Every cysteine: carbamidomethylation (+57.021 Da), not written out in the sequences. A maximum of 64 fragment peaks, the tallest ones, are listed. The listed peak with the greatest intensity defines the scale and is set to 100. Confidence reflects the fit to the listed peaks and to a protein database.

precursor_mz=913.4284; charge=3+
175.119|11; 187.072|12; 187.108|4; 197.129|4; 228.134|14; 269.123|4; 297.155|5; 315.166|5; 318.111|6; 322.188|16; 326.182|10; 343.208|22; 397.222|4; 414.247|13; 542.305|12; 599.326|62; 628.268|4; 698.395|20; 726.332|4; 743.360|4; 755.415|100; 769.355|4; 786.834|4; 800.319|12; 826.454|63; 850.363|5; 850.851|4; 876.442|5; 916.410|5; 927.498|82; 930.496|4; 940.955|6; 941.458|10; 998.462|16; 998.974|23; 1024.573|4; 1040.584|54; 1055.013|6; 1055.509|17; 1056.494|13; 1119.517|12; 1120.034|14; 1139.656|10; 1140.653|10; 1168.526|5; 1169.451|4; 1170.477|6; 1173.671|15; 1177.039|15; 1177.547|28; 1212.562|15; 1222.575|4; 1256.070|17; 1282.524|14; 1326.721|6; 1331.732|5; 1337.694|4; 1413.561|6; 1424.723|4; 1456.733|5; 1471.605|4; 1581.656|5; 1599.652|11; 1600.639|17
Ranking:
- AGVSADEIDECIMGEVLTAGVGQAPAR + a sodium ion in place of a proton (+21.982 Da) (site open) (90%)
Measured neutral mass: 2737.263 Da
What each peak is: y1 +R 175.12; y3 +PA 343.21; y4 +A 414.25; y5 +Q 542.31; y6 +G 599.33; y7 +V 698.40; y8 +G 755.42; y9 +A 826.45; y10 +T 927.50; y11 +L 1040.58; y12 +V 1139.66; y18(2+) 940.96; y19(2+) +D 998.46; y20(2+) +I 1055.01; y21(2+) +E 1119.52; y22(2+) +D 1177.04; y23(2+) +A 1212.56; y24(2+) +S 1256.07; b3 +AGV 228.13; b4 +S 315.17; b8 743.36; b11 +DE[+21.9819]C 1169.45; b12 +I 1282.52; b13 +M 1413.56; b15 +GE 1599.65; y3-NH3 326.18; y4-NH3 397.22; y22-NH3(2+) 1168.53; b4-H2O 297.16; int AD 187.07; int VS 187.11; int MGE 318.11; y18(2+)+i 941.46; y12+i 1140.65; y22(2+)+i 1177.55

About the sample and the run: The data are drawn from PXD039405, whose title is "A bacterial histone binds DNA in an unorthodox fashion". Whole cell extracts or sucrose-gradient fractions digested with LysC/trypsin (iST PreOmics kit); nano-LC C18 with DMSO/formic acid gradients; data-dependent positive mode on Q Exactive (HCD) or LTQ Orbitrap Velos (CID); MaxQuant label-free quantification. Sample details: organism: Bdellovibrio bacteriovorus; material: cells; extract: whole cell extract; method: Q Exactive, HCD, 120 min gradient. Proteins were proteolysed with trypsin. Precursors were fragmented using HCD.